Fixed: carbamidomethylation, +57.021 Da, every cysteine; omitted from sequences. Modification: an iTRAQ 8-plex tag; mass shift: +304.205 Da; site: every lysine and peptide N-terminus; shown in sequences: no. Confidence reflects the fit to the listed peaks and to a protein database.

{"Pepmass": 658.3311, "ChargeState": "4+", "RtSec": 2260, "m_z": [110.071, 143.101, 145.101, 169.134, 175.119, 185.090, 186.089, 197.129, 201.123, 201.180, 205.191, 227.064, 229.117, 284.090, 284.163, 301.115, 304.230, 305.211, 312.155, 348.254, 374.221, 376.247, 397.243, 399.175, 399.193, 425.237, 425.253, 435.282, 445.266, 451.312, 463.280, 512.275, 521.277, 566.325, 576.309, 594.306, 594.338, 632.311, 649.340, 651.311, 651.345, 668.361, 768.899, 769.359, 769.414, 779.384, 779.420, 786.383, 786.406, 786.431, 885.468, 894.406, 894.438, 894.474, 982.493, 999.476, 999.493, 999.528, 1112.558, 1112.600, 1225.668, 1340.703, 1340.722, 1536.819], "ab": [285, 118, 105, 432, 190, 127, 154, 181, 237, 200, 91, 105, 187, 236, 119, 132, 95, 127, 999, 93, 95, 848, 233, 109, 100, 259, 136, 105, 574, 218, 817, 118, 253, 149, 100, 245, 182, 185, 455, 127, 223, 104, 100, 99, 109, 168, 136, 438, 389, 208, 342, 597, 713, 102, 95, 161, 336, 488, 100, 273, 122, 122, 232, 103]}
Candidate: ASMGQDLSPVDLINVHQFAQR - 0.99
Calculated monoisotopic mass: 2629.3589 Da
Backbone bonds with an ion: 17 of 20
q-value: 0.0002
Observed mass: 2629.295 Da
Order not fixed by the main ion series: L7-S8, P9-V10, A19-Q20
Fragment assignments:
110.071 → immonium H
169.134 → int(PV-CO)
175.119 → y1
185.090 → int(SP)
186.089 → int(GQ)
197.129 → int(PV)
201.123 → int(LS)
229.117 → int(DL)
284.163 → int(SPV)
301.115 → int(GQD)
305.211 → whole tag
312.155 → int(PVD)
348.254 → a1
374.221 → y3
376.247 → b1
397.243 → int(LSPV)
399.193 → int(SPVD)
425.237 → int(PVDL)
435.282 → a2
445.266 → b2-H2O
463.280 → b2
521.277 → y4
566.325 → a3
576.309 → b3-H2O
594.338 → b3
632.311 → y5-NH3
649.340 → y5
651.345 → b4
768.899 → y13++
769.359 → y6-NH3
769.414 → y13++ 13C
779.420 → b5
786.406 → y6
885.468 → y7
894.438 → b6
982.493 → y8-NH3
999.528 → y8
1112.600 → y9
1225.668 → y10
1340.703 → y11
1536.819 → y13

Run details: Species: Arachis hypogaea. Recorded for this sample: run type: fraction series; material: shell; extract: high-pH reversed-phase peptide fraction; itraq channels: mixed treatment conditions. Enzymatic digestion was performed using trypsin. The instrument in this experiment was TripleTOF 5600.